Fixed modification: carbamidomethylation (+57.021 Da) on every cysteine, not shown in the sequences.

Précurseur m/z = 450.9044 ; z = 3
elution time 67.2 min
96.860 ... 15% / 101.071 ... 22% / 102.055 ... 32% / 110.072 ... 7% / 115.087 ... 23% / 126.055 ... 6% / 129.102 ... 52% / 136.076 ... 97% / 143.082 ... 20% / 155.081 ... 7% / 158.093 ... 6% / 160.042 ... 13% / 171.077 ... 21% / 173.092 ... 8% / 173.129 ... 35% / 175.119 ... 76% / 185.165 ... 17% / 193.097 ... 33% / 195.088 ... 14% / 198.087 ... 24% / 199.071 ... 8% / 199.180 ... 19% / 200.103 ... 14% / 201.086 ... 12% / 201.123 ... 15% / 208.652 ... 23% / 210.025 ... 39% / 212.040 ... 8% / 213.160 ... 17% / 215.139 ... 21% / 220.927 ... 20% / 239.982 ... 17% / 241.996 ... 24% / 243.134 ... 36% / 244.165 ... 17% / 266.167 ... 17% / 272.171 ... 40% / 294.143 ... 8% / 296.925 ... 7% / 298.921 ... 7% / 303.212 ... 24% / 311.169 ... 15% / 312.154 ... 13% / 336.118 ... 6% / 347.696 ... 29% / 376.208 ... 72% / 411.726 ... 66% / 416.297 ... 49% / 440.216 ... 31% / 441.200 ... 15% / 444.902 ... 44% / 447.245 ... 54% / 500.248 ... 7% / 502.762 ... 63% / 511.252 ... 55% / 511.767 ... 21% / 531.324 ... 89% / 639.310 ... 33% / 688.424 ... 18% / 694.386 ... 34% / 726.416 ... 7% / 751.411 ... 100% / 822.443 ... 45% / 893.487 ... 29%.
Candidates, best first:
1) QSLEAAGYDLKR - 99%
Modifications: none | Formula: C58H95N17O20 | Error: -1.9 ppm | Matched intensity: 76% | Cleavages seen: 9 of 11 | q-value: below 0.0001 | Organism: Pseudomonas aeruginosa | Observed mass: 1349.691 Da
Peak annotations: 175.119: y1, 303.212: y2, 416.297: y3, 208.652: y3²⁺, 531.324: y4, 266.167: y4²⁺, 694.386: y5, 347.696: y5²⁺, 751.411: y6, 376.208: y6²⁺, 822.443: y7, 411.726: y7²⁺, 893.487: y8, 447.245: y8²⁺, 511.767: y9²⁺, 158.093: y1-NH3, 502.762: y9-H2O²⁺, 198.087: b2-H2O, 199.071: b2-NH3, 311.169: b3-H2O, 312.154: b3-NH3, 440.216: b4-H2O, 441.200: b4-NH3, 511.252: b5-H2O, 639.310: b7-H2O, 101.071: a1, 444.902: p-H2O³⁺, 115.087: int AA-CO, 143.082: int AA, 173.092: int EA-CO, 173.129: int SL-CO, 200.103: int AAG, 201.086: int EA, 201.123: int SL, 215.139: int LE-CO, 243.134: int LE, 336.118: int GYD, 102.055: imm. E, 136.076: imm. Y

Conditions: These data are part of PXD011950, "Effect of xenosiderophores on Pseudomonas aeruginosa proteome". Material from Pseudomonas aeruginosa PAO1 was analysed. The study asks how Pseudomonas aeruginosa changes its proteome when it senses siderophores made by other microbes (xenosiderophores). PAO1 was grown under iron starvation with or without different xenosiderophores, and cell lysates were analysed by shotgun proteomics in biological triplicates. Sample details: strain: PAO1; material: cell lysate; medium: iron-starvation medium. The digest was prepared with trypsin. Measurements were performed with Q Exactive as the instrument.